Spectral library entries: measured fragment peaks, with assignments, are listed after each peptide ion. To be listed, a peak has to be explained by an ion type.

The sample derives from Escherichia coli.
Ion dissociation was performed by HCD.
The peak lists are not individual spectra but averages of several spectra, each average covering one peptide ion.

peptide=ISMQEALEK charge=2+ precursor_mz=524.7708
101.071 36 Imm-Q
102.055 19 Imm-E
104.053 63 Imm-M
129.103 100 y1-H2O
130.087 56 y1-NH3
147.113 90 y1
173.129 79 a2
191.086 29 int(SM-CO)
201.124 66 b2
219.080 18 int(SM)
258.108 37 int(QE)
258.144 38 y2-H2O
260.107 29 int(MQ)
276.156 43 y2
329.148 44 int(QEA)
347.139 27 int(SMQ)
389.150 30 int(MQE)
389.240 53 y3
460.186 28 int(MQEA)
460.278 55 y4
476.181 33 int(SMQE)
589.322 45 y5
700.354 41 y6-NH3
717.378 29 y6
848.424 30 y7
935.454 67 y8
Match confidence: confident, 99%